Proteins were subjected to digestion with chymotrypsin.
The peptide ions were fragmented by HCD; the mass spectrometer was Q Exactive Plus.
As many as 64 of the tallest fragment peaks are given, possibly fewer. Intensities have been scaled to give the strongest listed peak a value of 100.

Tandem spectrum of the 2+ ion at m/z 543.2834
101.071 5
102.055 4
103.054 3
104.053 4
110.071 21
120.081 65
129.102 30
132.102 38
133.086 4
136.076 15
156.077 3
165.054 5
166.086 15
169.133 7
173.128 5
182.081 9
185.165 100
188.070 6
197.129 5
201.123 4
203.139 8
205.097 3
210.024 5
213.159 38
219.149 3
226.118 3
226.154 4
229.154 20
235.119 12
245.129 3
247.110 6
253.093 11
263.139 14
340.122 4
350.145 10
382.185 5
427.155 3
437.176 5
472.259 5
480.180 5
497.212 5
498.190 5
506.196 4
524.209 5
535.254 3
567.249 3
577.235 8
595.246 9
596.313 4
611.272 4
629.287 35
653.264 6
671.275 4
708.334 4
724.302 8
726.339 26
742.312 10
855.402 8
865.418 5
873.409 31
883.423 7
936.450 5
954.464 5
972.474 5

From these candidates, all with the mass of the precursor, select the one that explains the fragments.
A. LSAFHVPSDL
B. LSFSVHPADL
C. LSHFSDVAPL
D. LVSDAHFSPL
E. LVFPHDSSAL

E

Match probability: 99%
Marked peaks: 110.071 H immonium | 120.081 F immonium | 132.102 y1 | 185.165 a2 | 203.139 y2 | 213.159 b2 | 235.119 int(PH) | 245.129 int(FP) | 253.093 int(HD) | 340.122 int(HDS) | 350.145 int(PHD) | 382.185 int(FPH) | 427.155 int(HDSS) | 437.176 int(PHDS) | 497.212 int(FPHD) | 524.209 int(PHDSS) | 595.246 int(PHDSSA) | 611.272 y6-H2O | 629.287 y6 | 708.334 y7-H2O | 726.339 y7 | 855.402 y8-H2O | 865.418 b8-H2O | 873.409 y8 | 883.423 b8 | 936.450 b9-H2O | 954.464 b9 | 972.474 y9